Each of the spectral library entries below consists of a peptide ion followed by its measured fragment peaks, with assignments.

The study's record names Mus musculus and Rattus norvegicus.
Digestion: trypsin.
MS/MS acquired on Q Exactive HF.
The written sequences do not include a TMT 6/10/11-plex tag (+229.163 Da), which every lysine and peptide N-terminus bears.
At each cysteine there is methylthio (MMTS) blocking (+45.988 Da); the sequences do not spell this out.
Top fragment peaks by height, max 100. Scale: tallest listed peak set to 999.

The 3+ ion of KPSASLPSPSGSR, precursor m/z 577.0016
m/z 230.169 intensité 999 (intact tag)
m/z 687.338 intensité 529 (y(7))
m/z 465.292 intensité 356 (b(5) 2+)
m/z 521.834 intensité 323 (b(6) 2+)
m/z 536.217 intensité 215
m/z 175.118 intensité 212 (y(1))
m/z 507.836 intensité 206
m/z 786.435 intensité 200
m/z 1142.573 intensité 187 (y(12))
m/z 294.216 intensité 177 (b(1) 2+)
m/z 280.219 intensité 176
m/z 185.091 intensité 176
m/z 157.096 intensité 168
m/z 407.779 intensité 160
m/z 158.092 intensité 156 (y(1)-NH3)
m/z 587.424 intensité 155 (b(1))
m/z 503.254 intensité 148 (y(5))
m/z 386.258 intensité 145 (b(3) 2+)
m/z 570.998 intensité 143 (p-H2O 3+)
m/z 544.846 intensité 138
m/z 421.776 intensité 123 (b(4) 2+)
m/z 247.195 intensité 119
m/z 451.293 intensité 118
m/z 355.068 intensité 116
m/z 167.081 intensité 114
m/z 613.876 intensité 112 (b(8) 2+)
m/z 544.347 intensité 111
m/z 486.228 intensité 100 (y(5)-NH3)
m/z 429.302 intensité 95
m/z 188.159 intensité 92
m/z 590.286 intensité 91 (y(6))
m/z 376.273 intensité 82
m/z 224.101 intensité 81 (internal PSG-H2O)
m/z 785.936 intensité 79
m/z 432.311 intensité 78
m/z 572.016 intensité 77
m/z 285.008 intensité 74
m/z 136.075 intensité 72
m/z 173.148 intensité 70
m/z 116.070 intensité 70
m/z 186.152 intensité 69
m/z 750.920 intensité 62
m/z 490.315 intensité 62
m/z 238.117 intensité 59 (internal PSA-H2O)
m/z 887.452 intensité 59 (y(9))
m/z 559.430 intensité 58 (a(1))
m/z 158.116 intensité 57
m/z 112.086 intensité 57 (immonium R-NH3)
m/z 245.123 intensité 56 (y(2)-NH3)
m/z 433.308 intensité 55
m/z 372.261 intensité 53
m/z 856.459 intensité 53
m/z 325.148 intensité 52
m/z 115.086 intensité 51
m/z 726.456 intensité 51
m/z 953.512 intensité 51
m/z 477.259 intensité 50
m/z 299.060 intensité 50
m/z 929.576 intensité 49 (b(5))
m/z 443.222 intensité 49
m/z 778.440 intensité 49
m/z 750.417 intensité 48
m/z 430.299 intensité 48
m/z 621.380 intensité 46
m/z 311.132 intensité 45
m/z 400.222 intensité 45
m/z 1042.664 intensité 45 (b(6))
m/z 242.112 intensité 44 (internal PSG)
m/z 512.827 intensité 44 (b(6)-H2O 2+)
m/z 302.144 intensité 42 (y(3)-NH3)
m/z 269.123 intensité 42
m/z 365.270 intensité 40
m/z 239.093 intensité 40
m/z 346.168 intensité 37
m/z 725.784 intensité 34
m/z 329.143 intensité 25 (internal SPSG)
m/z 255.144 intensité 25
m/z 167.055 intensité 25
m/z 343.159 intensité 24 (internal PSAS)
m/z 110.071 intensité 24
m/z 389.175 intensité 24 (y(4)-NH3)
m/z 706.416 intensité 24
m/z 155.081 intensité 24
m/z 901.579 intensité 23 (a(5))
m/z 572.322 intensité 23
m/z 1014.660 intensité 23 (a(6))
m/z 248.179 intensité 23
m/z 406.202 intensité 23 (y(4))
m/z 344.172 intensité 23 (y(7) 2+)
m/z 415.283 intensité 23
m/z 718.426 intensité 22
m/z 232.091 intensité 22 (internal SGS)
m/z 379.268 intensité 22
m/z 563.868 intensité 22
m/z 176.159 intensité 21
m/z 567.333 intensité 21
m/z 456.286 intensité 21 (b(5)-H2O 2+)
m/z 519.225 intensité 21
m/z 256.127 intensité 21 (internal PSA)
m/z 402.280 intensité 21
Confidence: almost certain

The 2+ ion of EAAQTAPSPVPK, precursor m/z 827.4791
m/z 473.325 intensité 999 (y(2))
m/z 230.169 intensité 654 (intact tag)
m/z 602.333 intensité 418
m/z 629.344 intensité 229 (b(4))
m/z 1004.474 intensité 227
m/z 430.249 intensité 217 (b(2))
m/z 1181.625 intensité 212 (b(10))
m/z 501.286 intensité 196 (b(3))
m/z 359.210 intensité 186 (b(1))
m/z 801.425 intensité 184 (b(6))
m/z 839.551 intensité 165
m/z 730.389 intensité 164 (b(5))
m/z 783.414 intensité 153 (b(6)-H2O)
m/z 155.080 intensité 151
m/z 376.274 intensité 146 (y(1))
m/z 487.304 intensité 137
m/z 388.237 intensité 132
m/z 331.215 intensité 122 (a(1))
m/z 244.091 intensité 108
m/z 175.118 intensité 106
m/z 167.080 intensité 90
m/z 115.086 intensité 87
m/z 140.741 intensité 82
Confidence: almost certain

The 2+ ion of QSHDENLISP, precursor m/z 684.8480
m/z 470.717 intensité 999 (b(6) 2+)
m/z 230.169 intensité 678 (intact tag)
m/z 277.664 intensité 341
m/z 527.259 intensité 319 (b(7) 2+)
m/z 349.175 intensité 294
m/z 445.258 intensité 215 (b(2))
m/z 110.071 intensité 201 (immonium H)
m/z 459.311 intensité 196
m/z 358.227 intensité 187 (b(1))
m/z 116.070 intensité 177 (y(1))
m/z 513.261 intensité 164
m/z 441.300 intensité 163
m/z 136.075 intensité 159
m/z 959.472 intensité 155
m/z 413.695 intensité 149 (b(5) 2+)
m/z 175.118 intensité 143
m/z 587.369 intensité 143
m/z 241.080 intensité 126
m/z 652.362 intensité 119
m/z 390.196 intensité 116
m/z 697.341 intensité 105 (b(4))
m/z 291.662 intensité 102
m/z 1030.513 intensité 101
m/z 240.096 intensité 98
m/z 1024.475 intensité 96
m/z 158.091 intensité 96
m/z 456.718 intensité 94
m/z 268.659 intensité 85
m/z 844.470 intensité 84
m/z 203.101 intensité 81 (y(2))
m/z 1023.473 intensité 81
m/z 1053.514 intensité 77 (b(7))
m/z 582.317 intensité 75 (b(3))
m/z 258.107 intensité 50
m/z 743.403 intensité 49
m/z 332.683 intensité 43
m/z 940.425 intensité 43 (b(6))
m/z 518.253 intensité 42 (b(7)-H2O 2+)
m/z 618.806 intensité 42 (b(9)-NH3 2+)
m/z 417.263 intensité 41 (a(2))
m/z 948.520 intensité 40
m/z 716.409 intensité 40
m/z 246.154 intensité 39
m/z 195.075 intensité 39
m/z 470.749 intensité 39
m/z 155.080 intensité 38
m/z 627.317 intensité 38 (b(9) 2+)
m/z 460.285 intensité 38
m/z 660.364 intensité 38
m/z 470.216 intensité 35
m/z 461.712 intensité 35 (b(6)-H2O 2+)
m/z 230.158 intensité 35
m/z 358.707 intensité 34
m/z 330.268 intensité 34
m/z 399.699 intensité 31
m/z 347.201 intensité 31
m/z 120.080 intensité 31
m/z 188.159 intensité 31
m/z 112.086 intensité 30
m/z 816.480 intensité 29
m/z 688.413 intensité 29
m/z 217.080 intensité 28
m/z 651.861 intensité 28
m/z 554.320 intensité 27 (a(3))
m/z 462.206 intensité 27 (b(6)-NH3 2+)
m/z 359.026 intensité 27
m/z 253.092 intensité 27
m/z 526.758 intensité 27
m/z 359.117 intensité 26 (internal DEN)
m/z 448.207 intensité 26
m/z 229.128 intensité 26
m/z 284.122 intensité 26
m/z 313.183 intensité 25
m/z 229.165 intensité 25
m/z 157.124 intensité 24
m/z 212.102 intensité 24
m/z 348.674 intensité 23
m/z 247.194 intensité 22
m/z 201.122 intensité 22
m/z 285.182 intensité 22
m/z 214.154 intensité 22
m/z 230.111 intensité 21
m/z 211.106 intensité 21
m/z 115.086 intensité 20
m/z 213.085 intensité 19
m/z 157.108 intensité 18
m/z 167.081 intensité 17
m/z 167.055 intensité 17
Confidence: almost certain

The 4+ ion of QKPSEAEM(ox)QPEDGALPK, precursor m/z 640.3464
m/z 473.326 intensité 999 (y(2))
m/z 230.169 intensité 452 (intact tag)
m/z 752.394 intensité 363 (b(9) 2+)
m/z 376.273 intensité 253 (y(1))
m/z 614.847 intensité 233 (b(7) 2+)
m/z 514.808 intensité 177 (b(5) 2+)
m/z 688.364 intensité 159 (b(8) 2+)
m/z 986.981 intensité 131 (b(14) 2+)
m/z 237.167 intensité 104 (y(2) 2+)
m/z 720.397 intensité 100
m/z 342.127 intensité 100 (internal PED)
m/z 500.811 intensité 87
m/z 550.327 intensité 87 (b(6) 2+)
m/z 586.409 intensité 81 (y(3))
m/z 536.328 intensité 74
m/z 399.148 intensité 72 (internal PEDG)
m/z 227.101 intensité 70 (internal PE)
m/z 951.966 intensité 70
m/z 175.118 intensité 64
m/z 696.879 intensité 63
m/z 358.245 intensité 60 (b(2) 2+)
m/z 442.190 intensité 59
m/z 358.225 intensité 58 (b(1))
m/z 199.107 intensité 35 (internal PE-CO)
m/z 248.179 intensité 33
m/z 110.071 intensité 33
m/z 923.953 intensité 30
m/z 176.159 intensité 30
m/z 630.659 intensité 30
m/z 436.288 intensité 30
m/z 188.159 intensité 28
m/z 609.355 intensité 28
m/z 600.849 intensité 27
m/z 443.587 intensité 27
m/z 951.460 intensité 27 (b(13) 2+)
m/z 977.984 intensité 27 (b(14)-H2O 2+)
m/z 330.232 intensité 25 (a(1))
m/z 829.490 intensité 25 (y(6))
m/z 459.248 intensité 24
m/z 919.470 intensité 24
m/z 659.877 intensité 23
m/z 738.895 intensité 22
m/z 136.075 intensité 22
m/z 120.080 intensité 22
m/z 755.043 intensité 22
m/z 472.324 intensité 22
m/z 664.877 intensité 21
m/z 637.391 intensité 21
m/z 714.472 intensité 21 (y(5))
m/z 158.092 intensité 20
m/z 608.377 intensité 20
m/z 173.149 intensité 18
m/z 344.247 intensité 17
m/z 167.080 intensité 17
m/z 209.091 intensité 16 (internal PE-H2O)
m/z 244.091 intensité 16 (internal DGA)
m/z 287.553 intensité 16
m/z 165.068 intensité 15
m/z 186.152 intensité 15
m/z 213.086 intensité 14
m/z 173.382 intensité 13
m/z 147.112 intensité 12
Confidence: almost certain

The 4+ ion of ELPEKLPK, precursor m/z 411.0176
m/z 230.169 intensité 999 (intact tag)
m/z 528.326 intensité 751 (b(5) 2+)
m/z 473.326 intensité 750 (y(2))
m/z 376.273 intensité 399 (y(1))
m/z 472.294 intensité 390 (b(2))
m/z 359.210 intensité 374 (b(1))
m/z 514.328 intensité 182
m/z 237.166 intensité 146 (y(2) 2+)
m/z 331.216 intensité 126 (a(1))
m/z 188.158 intensité 82
m/z 444.299 intensité 73 (a(2))
m/z 527.824 intensité 66
m/z 698.389 intensité 58 (b(4))
m/z 584.868 intensité 50 (b(6) 2+)
m/z 120.080 intensité 48
m/z 330.268 intensité 48
m/z 475.340 intensité 44
m/z 313.241 intensité 43
m/z 447.310 intensité 43
m/z 176.159 intensité 39
m/z 570.870 intensité 35
m/z 715.416 intensité 34
m/z 472.331 intensité 34 (y(4) 2+)
m/z 386.257 intensité 34
m/z 487.305 intensité 30 (internal EK)
m/z 112.112 intensité 29
m/z 227.101 intensité 29 (internal PE)
m/z 199.106 intensité 25 (internal PE-CO)
m/z 607.351 intensité 24
m/z 489.303 intensité 15
m/z 358.207 intensité 15
m/z 229.165 intensité 15
m/z 136.075 intensité 15
m/z 110.071 intensité 14
m/z 897.519 intensité 14
m/z 658.394 intensité 14
m/z 186.152 intensité 13
m/z 187.106 intensité 13
m/z 316.198 intensité 13
m/z 519.318 intensité 13 (b(5)-H2O 2+)
m/z 584.358 intensité 13 (internal PEK)
m/z 559.323 intensité 12
m/z 175.118 intensité 12
m/z 248.179 intensité 12
m/z 199.143 intensité 11
m/z 506.328 intensité 11
m/z 751.497 intensité 11
m/z 292.681 intensité 11
m/z 331.250 intensité 11
m/z 515.297 intensité 10
Confidence: almost certain